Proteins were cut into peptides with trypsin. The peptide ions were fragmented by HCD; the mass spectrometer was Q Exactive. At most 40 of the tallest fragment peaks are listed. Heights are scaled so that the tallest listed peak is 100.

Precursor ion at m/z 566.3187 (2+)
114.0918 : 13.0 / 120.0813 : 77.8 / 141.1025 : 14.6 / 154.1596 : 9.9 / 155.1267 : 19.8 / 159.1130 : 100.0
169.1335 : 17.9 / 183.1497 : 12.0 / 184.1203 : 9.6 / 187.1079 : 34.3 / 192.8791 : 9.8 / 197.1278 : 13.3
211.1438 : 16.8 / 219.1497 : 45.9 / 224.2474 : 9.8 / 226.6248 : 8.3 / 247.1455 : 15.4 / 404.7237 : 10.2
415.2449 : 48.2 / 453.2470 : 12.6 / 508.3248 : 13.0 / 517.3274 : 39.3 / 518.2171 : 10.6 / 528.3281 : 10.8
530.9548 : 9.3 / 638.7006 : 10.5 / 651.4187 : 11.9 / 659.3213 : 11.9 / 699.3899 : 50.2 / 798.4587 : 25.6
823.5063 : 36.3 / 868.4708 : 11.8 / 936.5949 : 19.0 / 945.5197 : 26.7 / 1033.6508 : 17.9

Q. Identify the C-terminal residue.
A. Lysine [K].

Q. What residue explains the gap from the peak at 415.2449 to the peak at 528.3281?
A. The residue mass of leucine or isoleucine (L/I) is 113.0841, which matches the gap of 113.0832.

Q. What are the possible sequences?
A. SVFVGNLPYK[Label:13C(6)15N(2)]
Match confidence: very high

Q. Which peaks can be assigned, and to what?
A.
m/z 155.1267: y1+
m/z 415.2449: y3+
m/z 528.3281: y4+
m/z 699.3899: y6+
m/z 798.4587: y7+
m/z 945.5197: y8+
m/z 187.1079: b2+
m/z 159.1130: a2+
m/z 183.1497: int. LP-CO
m/z 211.1438: int. LP
m/z 219.1497: int. VF-CO
m/z 247.1455: int. VF
m/z 120.0813: F immonium

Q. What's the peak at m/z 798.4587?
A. m/z 798.4587 is identified as y7+, representing the last 7 residues (VGNLPYK), charge 1+.

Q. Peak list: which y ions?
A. y1, y3, y4, y6, y7 and y8.

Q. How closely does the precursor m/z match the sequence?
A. The error is +1.2 ppm relative to the theoretical m/z of 566.3180.

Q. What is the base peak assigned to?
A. m/z 159.1130 represents a2+, namely the first 2 residues (SV), charge 1+, minus CO.